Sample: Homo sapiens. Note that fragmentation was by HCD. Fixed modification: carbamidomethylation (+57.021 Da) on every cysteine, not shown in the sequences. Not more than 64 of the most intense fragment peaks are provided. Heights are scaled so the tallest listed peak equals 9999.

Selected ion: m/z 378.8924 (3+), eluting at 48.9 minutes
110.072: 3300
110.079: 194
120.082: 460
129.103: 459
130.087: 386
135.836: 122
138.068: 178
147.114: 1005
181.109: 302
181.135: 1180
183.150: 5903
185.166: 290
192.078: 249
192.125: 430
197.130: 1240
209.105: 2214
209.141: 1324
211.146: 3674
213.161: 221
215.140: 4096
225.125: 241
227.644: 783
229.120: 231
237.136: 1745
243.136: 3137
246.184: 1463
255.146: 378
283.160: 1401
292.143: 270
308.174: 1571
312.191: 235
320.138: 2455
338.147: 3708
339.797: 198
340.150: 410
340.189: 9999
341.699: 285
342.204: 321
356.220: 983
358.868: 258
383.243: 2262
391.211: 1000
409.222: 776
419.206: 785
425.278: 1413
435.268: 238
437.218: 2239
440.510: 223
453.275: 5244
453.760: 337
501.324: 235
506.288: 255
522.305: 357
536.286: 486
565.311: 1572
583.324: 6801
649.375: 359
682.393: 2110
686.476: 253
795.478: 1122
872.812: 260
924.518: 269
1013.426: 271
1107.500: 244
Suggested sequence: PLELVEAHVK
Confidence: 99%
Other contenders: n/a
Elemental formula: C52H87N13O15
Precursor error: +9.6 ppm
Matched intensity: 88%
Cleavages seen: 8 of 9
Protein: SWI/SNF complex subunit SMARCC1 (SMARCC1, Q92922)
Protein positions: 730-739
Organism: Homo sapiens
Order taken from the database: P1-L2
Peak labels: immonium H (110.072); y1-H2O (129.103); y1-NH3 (130.087); y1 (147.114); int AH-CO (181.109); a2 (183.150); int LV-CO (185.166); y3²⁺ (192.125); int AH (209.105); int HV-CO (209.141); b2 (211.146); int LV (213.161); int LE-CO (215.140); int LE-H2O (225.125); y4²⁺ (227.644); int VE (229.120); int HV (237.136); int LE (243.136); y2 (246.184); y5-H2O²⁺ (283.160); int AHV (308.174); a3 (312.191); int EAH-H2O (320.138); int EAH (338.147); b3 (340.189); y6²⁺ (341.699); int ELV (342.204); int LEL (356.220); y3 (383.243); a4 (425.278); b4-H2O (435.268); int VEAH (437.218); b4 (453.275); y8-H2O²⁺ (453.760); y5-H2O (565.311); y5 (583.324); y6 (682.393); y7 (795.478); y8 (924.518)